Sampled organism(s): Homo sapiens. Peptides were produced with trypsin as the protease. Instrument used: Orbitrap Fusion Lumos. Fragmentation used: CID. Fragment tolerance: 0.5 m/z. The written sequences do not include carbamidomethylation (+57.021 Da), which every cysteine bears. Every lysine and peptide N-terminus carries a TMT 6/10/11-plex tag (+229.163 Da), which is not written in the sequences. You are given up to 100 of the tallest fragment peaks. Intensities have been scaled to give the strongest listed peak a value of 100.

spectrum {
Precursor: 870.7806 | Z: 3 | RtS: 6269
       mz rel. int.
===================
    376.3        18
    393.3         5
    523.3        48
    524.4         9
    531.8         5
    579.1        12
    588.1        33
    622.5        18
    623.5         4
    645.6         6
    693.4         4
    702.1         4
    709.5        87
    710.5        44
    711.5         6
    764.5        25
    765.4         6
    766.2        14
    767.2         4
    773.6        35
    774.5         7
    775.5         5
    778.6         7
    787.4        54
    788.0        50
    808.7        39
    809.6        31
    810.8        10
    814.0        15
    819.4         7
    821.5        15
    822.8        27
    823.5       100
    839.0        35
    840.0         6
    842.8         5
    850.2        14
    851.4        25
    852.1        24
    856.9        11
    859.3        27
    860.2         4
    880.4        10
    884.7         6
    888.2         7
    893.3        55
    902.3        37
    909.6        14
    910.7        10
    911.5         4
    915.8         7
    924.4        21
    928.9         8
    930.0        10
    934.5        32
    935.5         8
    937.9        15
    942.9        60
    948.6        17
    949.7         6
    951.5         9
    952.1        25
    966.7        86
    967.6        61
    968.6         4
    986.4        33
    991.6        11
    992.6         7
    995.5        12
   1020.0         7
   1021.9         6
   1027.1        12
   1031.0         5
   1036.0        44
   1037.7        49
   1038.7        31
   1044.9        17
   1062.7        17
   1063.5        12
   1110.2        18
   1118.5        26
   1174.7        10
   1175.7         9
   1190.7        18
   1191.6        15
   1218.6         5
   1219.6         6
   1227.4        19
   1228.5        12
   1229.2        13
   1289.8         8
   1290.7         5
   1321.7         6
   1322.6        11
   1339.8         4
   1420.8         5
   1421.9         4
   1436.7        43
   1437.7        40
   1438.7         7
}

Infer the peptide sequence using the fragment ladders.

Precursor m/z 870.7806, charge 3+, neutral mass 2609.320 Da.

Here is the y series, read from the C-terminus and starting from water plus a proton (19.018):
y1 376.3: +357.3 = K(+229.16)
y2 523.3: +147.0 = F
y3 622.5: +99.2 = V
y4 709.5: +87.0 = S
y5 808.7: +99.2 = V
y6 909.6: +100.9 = T
y7 966.7: +57.1 = G
y8 1037.7: +71.0 = A
y9 1174.7: +137.0 = H
y10 1289.8: +115.1 = D
y11 1420.8: +131.0 = M
Subtracting the last y ion from MH+: 1189.5 = an open gap

We read the b series from the N-terminus, starting from a proton (1.007):
b? 764.5: +763.5 = an open gap
b? 821.5: +57.0 = G
b? 934.5: +113.0 = L/I
b? 991.6: +57.1 = G
b? 1062.7: +71.1 = A
b? 1190.7: +128.0 = Q
b? 1321.7: +131.0 = M
b? 1436.7: +115.0 = D

Combined: [gap 763.5]GLGAQMDHAGTVSVFK. These steps give only the mass of each gap. L = Leu or Ile.

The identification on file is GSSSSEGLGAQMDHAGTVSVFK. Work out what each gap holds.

[TMT6plex]-GSSSSE weighs 763.355, for the gap of 763.5.
The whole peptide comes to 2609.316 Da, against 2609.320 measured.

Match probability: 99%
Fragment assignments: 376.3 y1, 523.3 y2, 622.5 y3, 709.5 y4, 808.7 y5, 909.6 y6, 966.7 y7, 1037.7 y8, 1174.7 y9, 588.1 y9++, 1289.8 y10, 645.6 y10++, 1420.8 y11, 810.8 y13++, 839.0 y14++, 924.4 y16++, 764.5 b6, 821.5 b7, 934.5 b8, 991.6 b9, 1062.7 b10, 1190.7 b11, 1321.7 b12, 1436.7 b13, 787.4 b14++, 822.8 b15++, 851.4 b16++, 902.3 b17++, 951.5 b18++, 1044.9 b20++, 814.0 b15-H2O++, 524.4 y2 13C, 623.5 y3 13C, 710.5 y4 13C, 765.4 b6 13C, 910.7 y6 13C, 935.5 b8 13C, 967.6 y7 13C, 992.6 b9 13C, 1038.7 y8 13C, 1063.5 b10 13C, 1175.7 y9 13C, 1191.6 b11 13C, 1290.7 y10 13C, 1421.9 y11 13C, 1437.7 b13 13C